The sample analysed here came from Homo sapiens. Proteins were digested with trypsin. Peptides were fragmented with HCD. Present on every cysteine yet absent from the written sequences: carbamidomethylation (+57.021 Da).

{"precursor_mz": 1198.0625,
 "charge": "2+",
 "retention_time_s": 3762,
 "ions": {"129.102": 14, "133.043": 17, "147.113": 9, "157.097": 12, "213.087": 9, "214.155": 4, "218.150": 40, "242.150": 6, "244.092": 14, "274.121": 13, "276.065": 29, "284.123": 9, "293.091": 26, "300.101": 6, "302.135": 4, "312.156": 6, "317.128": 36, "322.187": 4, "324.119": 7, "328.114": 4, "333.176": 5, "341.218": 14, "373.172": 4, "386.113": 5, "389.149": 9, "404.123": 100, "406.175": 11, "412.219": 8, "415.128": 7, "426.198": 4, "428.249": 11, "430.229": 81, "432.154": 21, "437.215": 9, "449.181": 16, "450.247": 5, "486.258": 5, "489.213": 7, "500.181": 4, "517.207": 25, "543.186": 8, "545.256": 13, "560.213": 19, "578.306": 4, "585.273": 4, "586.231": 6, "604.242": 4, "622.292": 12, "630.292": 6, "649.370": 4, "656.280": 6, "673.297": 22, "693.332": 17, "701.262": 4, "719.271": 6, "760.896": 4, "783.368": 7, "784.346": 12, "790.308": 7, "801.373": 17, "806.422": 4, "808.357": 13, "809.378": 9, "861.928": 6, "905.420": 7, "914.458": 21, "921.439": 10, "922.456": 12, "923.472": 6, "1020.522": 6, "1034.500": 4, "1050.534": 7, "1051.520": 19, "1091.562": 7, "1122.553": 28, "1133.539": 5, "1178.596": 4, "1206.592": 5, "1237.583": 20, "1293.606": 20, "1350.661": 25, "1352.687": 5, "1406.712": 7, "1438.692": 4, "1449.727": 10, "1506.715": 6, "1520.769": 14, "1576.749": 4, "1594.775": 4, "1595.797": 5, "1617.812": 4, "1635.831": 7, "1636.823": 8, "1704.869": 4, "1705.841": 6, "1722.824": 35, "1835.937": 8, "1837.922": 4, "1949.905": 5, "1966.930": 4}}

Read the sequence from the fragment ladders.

Neutral precursor mass: 2394.110 Da, from m/z 1198.0625 at charge 2+.

y series, read from the C-terminus, beginning at water plus a proton (19.018):
y1 147.113: +128.095 = K
y2 218.150: +71.037 = A
y3 333.176: +115.026 = D
y4 430.229: +97.053 = P
y5 545.256: +115.027 = D
y7 801.373: +256.117 = maybe Q + Q
y8 914.458: +113.085 = L/I
y9 1051.520: +137.062 = H
y10 1122.553: +71.033 = A
y11 1237.583: +115.030 = D
y12 1350.661: +113.078 = L/I
y13 1449.727: +99.066 = V
y14 1520.769: +71.042 = A
Step from the last y ion to MH+: 874.35 = a gap, left open

b ions in order from the N-terminus, measured from a proton (1.007):
b ion 157.097: +156.090 = tentatively R, or G + V, order unknown
b ion 317.128: +160.031 = C(+57.02)
b ion 432.154: +115.026 = D
b ion 560.213: +128.059 = Q
b ion 673.297: +113.084 = L/I
b ion 1722.824: +1049.527 = a gap, left open

The complement of y 1520.769 lies 202.06 from b 673.297: tentatively A + M, or D + S, order unknown
The complement of y 801.373 lies 128.07 from b 1722.824: Q
The complement of y 545.256 lies 128.04 from b 1722.824: Q

That gives [gap 156.090]CDQL[gap 202.06]AVLDAHLQQDPDAK; these steps do not settle the rest. L stands for leucine or isoleucine, which have the same mass.

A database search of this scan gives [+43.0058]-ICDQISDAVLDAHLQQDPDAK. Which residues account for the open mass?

156.090 Da is [+43.0058]-I, whose residues add up to 156.090.
202.06 Da is SD, whose residues add up to 202.059.
The peptide's calculated mass is 2394.112 Da.

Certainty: 0.99
Fragment ions:
- y1 +K, 147.11
- y2 +A, 218.15
- y3 +D, 333.18
- y4 +P, 430.23
- y5 +D, 545.26
- y7 +QQ, 801.37
- y8 +L, 914.46
- y9 +H, 1051.52
- y10 +A, 1122.55
- y11 +D, 1237.58
- y12 +L, 1350.66
- y13 +V, 1449.73
- y14 +A, 1520.77
- y14++, 760.90
- b1 +[+43.0058]-I, 157.10
- b2 +C, 317.13
- b3 +D, 432.15
- b4 +Q, 560.21
- b5 +I, 673.30
- b15, 1722.82
- y4-H2O, 412.22
- y7-H2O, 783.37
- y7-NH3, 784.35
- b4-NH3, 543.19
- b14-H2O, 1576.75
- a1, 129.10
- int. DP, 213.09
- int. QI-CO, 214.16
- int. QI, 242.15
- int. DQ, 244.09
- int. CD, 276.07
- int. PDA, 284.12
- int. AHL, 322.19
- int. DPD, 328.11
- int. SDAV, 373.17
- int. CDQ, 404.12
- int. LDAH, 437.22
- int. AHLQ, 450.25
- int. CDQI, 517.21
- immonium C(cam), 133.04